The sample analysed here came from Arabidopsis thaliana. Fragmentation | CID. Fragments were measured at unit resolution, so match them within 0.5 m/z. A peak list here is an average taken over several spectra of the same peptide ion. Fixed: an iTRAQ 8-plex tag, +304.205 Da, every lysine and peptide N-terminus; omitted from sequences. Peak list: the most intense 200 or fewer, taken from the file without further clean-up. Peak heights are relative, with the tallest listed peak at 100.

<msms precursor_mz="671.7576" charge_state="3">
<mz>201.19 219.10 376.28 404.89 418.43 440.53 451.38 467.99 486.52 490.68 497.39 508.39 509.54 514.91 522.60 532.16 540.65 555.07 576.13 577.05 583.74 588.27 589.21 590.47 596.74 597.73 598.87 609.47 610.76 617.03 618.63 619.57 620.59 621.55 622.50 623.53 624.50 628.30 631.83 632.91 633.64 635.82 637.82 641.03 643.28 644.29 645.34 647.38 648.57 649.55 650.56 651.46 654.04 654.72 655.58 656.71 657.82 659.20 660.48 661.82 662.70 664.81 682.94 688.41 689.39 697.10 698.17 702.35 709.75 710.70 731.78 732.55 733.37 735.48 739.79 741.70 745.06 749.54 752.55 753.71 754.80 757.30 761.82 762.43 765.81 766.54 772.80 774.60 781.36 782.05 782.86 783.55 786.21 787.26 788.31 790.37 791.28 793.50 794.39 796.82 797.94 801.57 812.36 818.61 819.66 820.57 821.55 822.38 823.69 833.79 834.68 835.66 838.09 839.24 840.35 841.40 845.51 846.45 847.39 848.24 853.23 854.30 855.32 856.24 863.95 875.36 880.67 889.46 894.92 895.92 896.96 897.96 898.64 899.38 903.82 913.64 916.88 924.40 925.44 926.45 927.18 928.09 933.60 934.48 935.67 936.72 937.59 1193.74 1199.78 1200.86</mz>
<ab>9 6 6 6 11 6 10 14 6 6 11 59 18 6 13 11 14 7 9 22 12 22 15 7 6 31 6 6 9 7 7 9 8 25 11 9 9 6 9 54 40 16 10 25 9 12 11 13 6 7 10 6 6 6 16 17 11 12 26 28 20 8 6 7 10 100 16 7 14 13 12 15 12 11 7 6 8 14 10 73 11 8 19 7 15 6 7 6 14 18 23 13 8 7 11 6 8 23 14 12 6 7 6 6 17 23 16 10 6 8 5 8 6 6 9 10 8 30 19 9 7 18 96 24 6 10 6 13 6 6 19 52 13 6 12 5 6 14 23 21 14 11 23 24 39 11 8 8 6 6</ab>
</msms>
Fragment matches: 697.10 b8++, 753.71 b9++, 508.39 y2, 632.91 b7++, 597.73 b6++, 621.55 y3, 820.57 y5, 933.60 y6, 782.05 b10++, 509.54 y2 isotope, 819.66 y10++, 749.54 y4, 622.50 y3 isotope, 497.39 b4++, 451.38 y1, 1193.74 b6, 376.28 b1
Top candidate: AKANSLAQLGK, probability 0.99
Formula: C68[13C]21H157N24[15N]3O24
Calculated monoisotopic mass: 2012.2510 Da
Order not shown by the fragments: K2-N4